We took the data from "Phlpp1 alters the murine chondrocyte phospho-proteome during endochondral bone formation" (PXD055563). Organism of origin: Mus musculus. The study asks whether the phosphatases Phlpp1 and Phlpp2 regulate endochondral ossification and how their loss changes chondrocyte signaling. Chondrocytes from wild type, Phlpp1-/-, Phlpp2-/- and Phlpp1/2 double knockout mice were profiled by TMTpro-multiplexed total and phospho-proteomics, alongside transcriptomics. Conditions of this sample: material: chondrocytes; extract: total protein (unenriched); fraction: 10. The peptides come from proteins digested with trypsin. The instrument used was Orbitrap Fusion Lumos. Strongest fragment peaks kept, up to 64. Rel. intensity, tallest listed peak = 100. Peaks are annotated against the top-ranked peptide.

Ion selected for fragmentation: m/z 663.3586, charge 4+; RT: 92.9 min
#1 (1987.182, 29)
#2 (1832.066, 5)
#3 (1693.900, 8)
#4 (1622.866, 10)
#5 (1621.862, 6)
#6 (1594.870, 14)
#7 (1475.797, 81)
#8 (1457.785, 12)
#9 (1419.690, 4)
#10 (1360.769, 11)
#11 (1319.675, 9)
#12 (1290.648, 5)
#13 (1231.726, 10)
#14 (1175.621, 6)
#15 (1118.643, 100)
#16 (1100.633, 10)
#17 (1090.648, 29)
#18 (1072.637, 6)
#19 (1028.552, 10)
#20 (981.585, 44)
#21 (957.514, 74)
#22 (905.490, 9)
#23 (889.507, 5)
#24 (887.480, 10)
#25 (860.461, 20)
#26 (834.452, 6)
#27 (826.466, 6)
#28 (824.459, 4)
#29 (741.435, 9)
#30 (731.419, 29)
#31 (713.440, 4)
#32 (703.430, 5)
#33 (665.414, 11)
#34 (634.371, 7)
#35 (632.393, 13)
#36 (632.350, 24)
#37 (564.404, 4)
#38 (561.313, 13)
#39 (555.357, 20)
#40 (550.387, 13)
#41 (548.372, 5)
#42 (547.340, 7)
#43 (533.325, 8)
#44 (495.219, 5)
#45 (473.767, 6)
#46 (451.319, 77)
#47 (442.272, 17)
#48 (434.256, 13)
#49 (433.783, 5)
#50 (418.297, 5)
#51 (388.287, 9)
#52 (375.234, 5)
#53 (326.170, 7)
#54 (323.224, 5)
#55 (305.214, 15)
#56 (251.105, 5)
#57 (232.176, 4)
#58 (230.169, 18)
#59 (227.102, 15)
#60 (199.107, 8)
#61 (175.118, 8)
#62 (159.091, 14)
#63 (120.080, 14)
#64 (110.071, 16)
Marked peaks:
b4: 1118.643
b7: 1475.797
y8: 957.514
b3: 981.585
a4: 1090.648
y6: 731.419
y5: 632.350
y7: 860.461
Imm-H: 110.071
int(PE): 227.102
intact tag: 305.214
Imm-W: 159.091
a8: 1594.870
Imm-F: 120.080
b1: 434.256
y4: 561.313
b7-H2O: 1457.785
b6: 1360.769
y9: 1028.552
b4-H2O: 1100.633
b5: 1231.726
b8: 1622.866
int(PE-CO): 199.107
y1: 175.118
b9: 1693.900
int(PEV): 326.170
y10: 1175.621
b2++: 433.783
y3: 375.234
y11: 1290.648
int(N(+0.98)HIE): 495.219
y12: 1419.690
Interpretation: (+304.21)-EK(+304.21)N(+0.98)HIEDFAPEVAWVTR
Confidence: 0.99
Modified residues: a TMTpro tag on the N-terminus, a TMTpro tag on K2 and deamidation on N3
Error: +0.2 ppm
Protein's organism: Mus musculus
Precursor neutral mass: 2649.405 Da
Residues whose order the peaks leave open: V15-T16